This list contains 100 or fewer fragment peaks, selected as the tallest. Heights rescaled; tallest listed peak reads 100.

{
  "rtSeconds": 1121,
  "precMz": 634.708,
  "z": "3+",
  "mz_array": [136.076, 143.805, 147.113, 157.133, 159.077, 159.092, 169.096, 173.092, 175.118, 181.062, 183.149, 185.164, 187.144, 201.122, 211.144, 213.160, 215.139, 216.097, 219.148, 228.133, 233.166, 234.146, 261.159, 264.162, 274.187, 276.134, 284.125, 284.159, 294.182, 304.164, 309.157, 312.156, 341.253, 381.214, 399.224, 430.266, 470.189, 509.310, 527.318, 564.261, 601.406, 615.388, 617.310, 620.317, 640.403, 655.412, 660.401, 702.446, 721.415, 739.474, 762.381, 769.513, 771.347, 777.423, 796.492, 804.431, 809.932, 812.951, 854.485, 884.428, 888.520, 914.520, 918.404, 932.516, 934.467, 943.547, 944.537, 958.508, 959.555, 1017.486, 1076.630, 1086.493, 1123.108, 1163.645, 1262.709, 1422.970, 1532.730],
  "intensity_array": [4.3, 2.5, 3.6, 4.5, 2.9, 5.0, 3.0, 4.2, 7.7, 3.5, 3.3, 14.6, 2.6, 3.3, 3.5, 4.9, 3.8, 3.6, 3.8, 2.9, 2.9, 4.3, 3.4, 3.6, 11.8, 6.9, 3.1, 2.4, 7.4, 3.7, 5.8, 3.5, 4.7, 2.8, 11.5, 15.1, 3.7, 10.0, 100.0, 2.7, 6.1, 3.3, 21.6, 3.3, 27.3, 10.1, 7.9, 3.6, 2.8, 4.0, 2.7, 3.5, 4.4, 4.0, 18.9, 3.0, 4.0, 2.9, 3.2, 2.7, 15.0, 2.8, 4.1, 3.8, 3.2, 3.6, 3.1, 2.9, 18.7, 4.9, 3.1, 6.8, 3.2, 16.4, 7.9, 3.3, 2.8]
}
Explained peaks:
* 147.113 = y1 +K
* 234.146 = y2 +S
* 430.266 = y4 +PV
* 527.318 = y5 +P
* 264.162 = y5²⁺
* 640.403 = y6 +L
* 739.474 = y7 +V
* 796.492 = y8 +G
* 341.253 = b3 +KVI
* 601.406 = b5 +FL
* 702.446 = b6 +T
* 888.520 = b8 +AD
* 959.555 = b9 +A
* 1163.645 = b11 +FG
* 1262.709 = b12 +V
* 509.310 = y5-H2O
* 211.144 = b2-NH3
* 173.092 = int. TA
* 185.164 = int. VI-CO
* 187.144 = int. LT-CO
* 213.160 = int. VI
* 215.139 = int. LT
* 233.166 = int. IF-CO
* 261.159 = int. IF
* 276.134 = int. AFG
* 284.159 = int. PVS
* 294.182 = int. PPV
* 304.164 = int. FGV
* 381.214 = int. PPVS
Proposed peptide: KVIFLTADAFGVLPPVSK
Confidence: 0.99
Mods: none | Molecular formula: C92H148N20O23 | Calculated mass: 1901.1026 Da | Share of listed intensity explained: 59% | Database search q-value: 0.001 | Observed mass: 1901.102 Da | Order not shown by the fragments: K1-I3, F4-L5, A7-D8, P15-V16

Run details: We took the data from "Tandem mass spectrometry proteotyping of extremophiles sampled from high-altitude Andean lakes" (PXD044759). Recorded for this sample: organism: unclassified Chromatiaceae bacterium; strain: isolate SS13; material: cells. Protein cleavage by trypsin. Acquired on Q Exactive HF.